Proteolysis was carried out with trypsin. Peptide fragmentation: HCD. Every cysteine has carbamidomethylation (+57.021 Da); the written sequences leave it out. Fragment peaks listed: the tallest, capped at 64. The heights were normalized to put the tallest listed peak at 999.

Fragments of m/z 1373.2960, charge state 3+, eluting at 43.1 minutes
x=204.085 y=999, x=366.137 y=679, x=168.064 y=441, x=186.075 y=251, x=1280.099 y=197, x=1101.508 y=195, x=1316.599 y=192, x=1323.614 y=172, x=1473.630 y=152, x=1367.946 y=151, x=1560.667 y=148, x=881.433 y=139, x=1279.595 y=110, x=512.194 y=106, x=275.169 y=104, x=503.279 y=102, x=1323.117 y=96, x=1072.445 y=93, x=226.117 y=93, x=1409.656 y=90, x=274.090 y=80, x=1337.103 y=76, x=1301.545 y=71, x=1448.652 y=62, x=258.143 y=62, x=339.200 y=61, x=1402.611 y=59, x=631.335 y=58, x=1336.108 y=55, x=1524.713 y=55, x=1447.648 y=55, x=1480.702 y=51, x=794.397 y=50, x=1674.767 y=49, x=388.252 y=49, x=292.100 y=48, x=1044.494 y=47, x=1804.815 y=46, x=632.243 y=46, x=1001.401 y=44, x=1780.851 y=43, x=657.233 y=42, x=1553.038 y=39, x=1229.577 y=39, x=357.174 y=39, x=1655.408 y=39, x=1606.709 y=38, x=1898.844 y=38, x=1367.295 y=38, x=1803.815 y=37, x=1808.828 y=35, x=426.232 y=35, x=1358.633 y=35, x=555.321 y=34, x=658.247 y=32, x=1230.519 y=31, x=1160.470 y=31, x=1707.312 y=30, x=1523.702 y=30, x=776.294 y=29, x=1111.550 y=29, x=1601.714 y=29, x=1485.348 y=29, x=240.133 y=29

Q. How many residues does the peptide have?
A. Peptide length = 40 residues.

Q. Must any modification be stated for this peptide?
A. No modifications to list.

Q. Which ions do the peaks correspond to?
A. 275.169 y2 +QK, 388.252 y3 +I, 503.279 y4 +D, 631.335 y5 +Q, 794.397 y6 +Y, 881.433 y7 +S, 1044.494 y8 +Y, 1101.508 y9 +G, 1229.577 y10 +Q, 1316.599 y11 +S, 1447.648 y12 +M, 1674.767 y14 +NL, 1803.815 y15 +E, 1279.595 y22^2, 1323.117 y23^2 +S, 1358.633 y24^2 +A, 1523.702 y28^2, 632.243 b6, 776.294 b8 +GS, 1001.401 b11 +GPA, 1072.445 b12 +A, 1230.519 b14 +SA, 1301.545 b15 +A, 1402.611 b16 +T, 1473.630 b17 +A, 1560.667 b18 +S, 1898.844 b21 +PQL, 258.143 y2-NH3, 1367.295 precursor-H2O^3, 226.117 int. GPA, 240.133 int. PAA, 339.200 int. PQL, 357.174 int. IEN, 426.232 int. SPQL, 1280.099 y22^2 M+1, 1323.614 y23^2 M+1, 1448.652 y12 M+1, 1804.815 y15 M+1

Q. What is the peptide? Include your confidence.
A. AGSCQQGSGPAASAATASPQLSSEIENLMSQGYSYQDIQK - 99%

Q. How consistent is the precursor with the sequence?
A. The theoretical m/z is 1373.2953, which gives an error of +0.5 ppm.